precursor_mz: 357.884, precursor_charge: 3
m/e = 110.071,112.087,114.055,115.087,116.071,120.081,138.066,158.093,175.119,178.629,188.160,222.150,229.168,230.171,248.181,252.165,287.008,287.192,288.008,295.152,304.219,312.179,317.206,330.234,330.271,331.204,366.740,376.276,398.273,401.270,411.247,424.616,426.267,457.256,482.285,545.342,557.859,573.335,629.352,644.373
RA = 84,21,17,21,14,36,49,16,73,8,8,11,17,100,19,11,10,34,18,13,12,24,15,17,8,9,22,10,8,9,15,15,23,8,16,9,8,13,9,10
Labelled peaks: {"175.119": "y1", "312.179": "y2", "411.247": "y3", "482.285": "y4", "629.352": "y5", "287.192": "b1", "222.150": "b2(2+)", "331.204": "b4(2+)", "158.093": "y1-NH3", "295.152": "y2-NH3", "426.267": "b2-NH3", "573.335": "b3-NH3", "644.373": "b4-NH3", "110.071": "immonium H", "112.087": "immonium R-NH3", "120.081": "immonium F", "230.171": "cleaved tag"}
Assignment: (tmt)-GRFAVHR [99%]
Modified residues: a TMT 6/10/11-plex tag on the N-terminus
Calculated monoisotopic mass: 1070.6300 Da
Backbone bonds with an ion: 6 of 6
Observed mass: 1070.630 Da

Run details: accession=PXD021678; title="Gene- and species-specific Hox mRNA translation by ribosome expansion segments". The sample was prepared from Mus musculus. The study asks how a stem-loop in the 5' UTR of mouse Hoxa9 mRNA recruits ribosomes through rRNA expansion segment ES9S. RNA-protein complexes were pulled down with 4xS1m-aptamer fusion RNAs (Hoxa9 elements P3 and P4 in C3H/10T1/2 cell lysate; Hoxa9 IRES180 and an unrelated viral IRES in E11.5 embryo lysate) against an aptamer-only control, and quantified by TMT 6plex. Experimental condition: strain: C3H/10T1/2; material: cell lysate; extract: 4xS1m aptamer RNA pulldown, RNase A eluate. The peptides result from digestion with trypsin. For these measurements the instrument was LTQ Orbitrap Elite and fragmentation was done by HCD.